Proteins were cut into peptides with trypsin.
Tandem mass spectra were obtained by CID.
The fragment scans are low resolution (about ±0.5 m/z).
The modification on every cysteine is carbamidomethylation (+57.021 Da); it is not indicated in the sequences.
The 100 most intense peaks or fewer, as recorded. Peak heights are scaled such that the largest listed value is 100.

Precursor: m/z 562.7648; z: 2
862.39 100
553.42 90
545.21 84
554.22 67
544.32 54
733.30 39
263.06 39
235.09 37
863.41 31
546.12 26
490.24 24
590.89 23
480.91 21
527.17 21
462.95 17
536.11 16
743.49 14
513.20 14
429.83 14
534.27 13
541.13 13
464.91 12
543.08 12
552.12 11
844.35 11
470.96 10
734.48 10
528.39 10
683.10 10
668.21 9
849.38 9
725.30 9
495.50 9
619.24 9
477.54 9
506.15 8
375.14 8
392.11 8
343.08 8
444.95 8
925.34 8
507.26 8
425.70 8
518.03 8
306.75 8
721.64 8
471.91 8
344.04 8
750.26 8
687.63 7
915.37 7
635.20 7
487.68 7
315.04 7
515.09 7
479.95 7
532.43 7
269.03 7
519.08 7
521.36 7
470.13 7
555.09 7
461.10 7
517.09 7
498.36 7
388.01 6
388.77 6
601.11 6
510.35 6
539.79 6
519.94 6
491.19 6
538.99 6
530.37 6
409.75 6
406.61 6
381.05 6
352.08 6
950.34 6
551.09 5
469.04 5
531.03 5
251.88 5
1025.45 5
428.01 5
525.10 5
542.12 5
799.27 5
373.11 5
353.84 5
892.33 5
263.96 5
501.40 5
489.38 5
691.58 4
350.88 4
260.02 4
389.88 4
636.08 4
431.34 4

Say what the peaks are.
mz,ion
862.39,y7+
553.42,prec-H2O++
733.30,y6+
263.06,b2+
235.09,a2+
863.41,y7+ 13C
490.24,y4+
513.20,y8++
844.35,y7-H2O+
734.48,y6+ 13C
619.24,y5+
506.15,b4+
375.14,y3+
392.11,b3+
750.26,b6+
635.20,b5+
491.19,y4+ 13C
950.34,b8+
1025.45,y8+

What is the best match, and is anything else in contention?
1) VYENEDSLR - high

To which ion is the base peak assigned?
Peak m/z 862.39 -> y7+: the last 7 residues (ENEDSLR), charge 1+.